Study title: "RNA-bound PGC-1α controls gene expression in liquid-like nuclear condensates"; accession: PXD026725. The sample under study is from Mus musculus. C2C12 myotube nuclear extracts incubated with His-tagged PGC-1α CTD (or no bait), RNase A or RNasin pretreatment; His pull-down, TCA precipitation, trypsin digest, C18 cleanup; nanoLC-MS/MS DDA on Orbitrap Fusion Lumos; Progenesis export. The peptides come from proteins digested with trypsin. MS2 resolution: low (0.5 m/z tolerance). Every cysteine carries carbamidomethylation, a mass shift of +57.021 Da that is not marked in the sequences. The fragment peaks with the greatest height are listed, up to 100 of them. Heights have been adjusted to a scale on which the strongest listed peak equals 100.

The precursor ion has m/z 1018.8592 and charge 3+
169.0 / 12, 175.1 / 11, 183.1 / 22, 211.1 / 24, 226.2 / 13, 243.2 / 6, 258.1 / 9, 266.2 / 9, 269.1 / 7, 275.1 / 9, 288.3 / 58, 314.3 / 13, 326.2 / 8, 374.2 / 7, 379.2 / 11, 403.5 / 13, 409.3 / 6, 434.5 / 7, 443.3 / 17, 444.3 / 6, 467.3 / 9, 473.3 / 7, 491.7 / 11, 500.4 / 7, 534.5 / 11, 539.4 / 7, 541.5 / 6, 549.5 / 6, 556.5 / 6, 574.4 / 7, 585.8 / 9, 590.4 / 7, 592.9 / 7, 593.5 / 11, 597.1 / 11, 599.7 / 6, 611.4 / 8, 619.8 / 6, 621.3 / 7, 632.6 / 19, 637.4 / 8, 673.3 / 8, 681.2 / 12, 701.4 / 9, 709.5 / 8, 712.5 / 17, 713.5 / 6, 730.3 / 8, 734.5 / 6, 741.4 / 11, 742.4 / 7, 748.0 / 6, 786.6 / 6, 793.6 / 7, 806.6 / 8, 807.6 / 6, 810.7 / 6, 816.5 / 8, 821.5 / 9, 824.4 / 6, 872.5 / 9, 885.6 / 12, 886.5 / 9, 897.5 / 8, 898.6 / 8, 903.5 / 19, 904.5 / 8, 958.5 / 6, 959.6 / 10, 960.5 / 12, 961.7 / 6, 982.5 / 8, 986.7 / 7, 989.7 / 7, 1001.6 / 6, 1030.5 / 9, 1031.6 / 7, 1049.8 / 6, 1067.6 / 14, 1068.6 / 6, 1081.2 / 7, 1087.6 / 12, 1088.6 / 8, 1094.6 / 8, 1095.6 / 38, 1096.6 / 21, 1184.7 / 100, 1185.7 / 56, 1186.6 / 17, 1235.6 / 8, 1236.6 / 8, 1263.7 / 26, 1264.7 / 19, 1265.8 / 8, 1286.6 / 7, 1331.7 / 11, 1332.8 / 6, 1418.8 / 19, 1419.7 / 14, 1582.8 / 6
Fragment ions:
y(1) +R	175.1
y(2) +L	288.3
y(6)	712.5
y(7) +C	872.5
y(8) +S	959.6
y(9) +A	1030.5
y(10) +G	1087.6
y(11) +P	1184.7
y(11) 2+	592.9
y(12) +F	1331.7
y(13) +S	1418.8
b(2) +HH	275.1
b(4) +PQ	500.4
b(6) +QL	741.4
b(8) +SG	885.6
b(8) 2+	443.3
b(9) +P	982.5
b(10) +L	1095.6
b(11) 2+ +P	597.1
b(12) +A	1263.7
b(12) 2+	632.6
b(13) 2+ +P	681.2
b(5)-NH3	611.4
a(10)	1067.6
b(6) M+1	742.4
y(9) M+1	1031.6
y(10) M+1	1088.6
b(10) M+1	1096.6
y(11) M+1	1185.7
b(12) M+1	1264.7
y(13) M+1	1419.7
Suggested sequence: HHPQQLSGPLPAPLYSFPGASCPVLDLR
Estimated confidence: 0.99
Error: +0.4 ppm
Bond coverage: 19 of 27
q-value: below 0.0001
Observed mass: 3053.556 Da